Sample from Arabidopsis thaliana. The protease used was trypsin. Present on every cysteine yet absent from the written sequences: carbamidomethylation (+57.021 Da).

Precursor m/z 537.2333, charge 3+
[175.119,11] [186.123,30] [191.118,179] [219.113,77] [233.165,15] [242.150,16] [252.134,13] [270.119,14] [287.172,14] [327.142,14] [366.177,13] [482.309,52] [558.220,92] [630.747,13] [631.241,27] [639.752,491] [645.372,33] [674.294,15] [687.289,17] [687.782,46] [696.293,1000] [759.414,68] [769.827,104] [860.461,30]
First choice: AFIDESGHGGDYEGR (0.65)
Neutral mass: 1608.678 Da
Peak labels: y1 at 175.119 | a2 at 191.118 | b2 at 219.113 | y12-H2O++ at 630.747 | y12-NH3++ at 631.241 | y12++ at 639.752 | y13-H2O++ at 687.289 | y13-NH3++ at 687.782 | y6 at 696.293 | y14++ at 769.827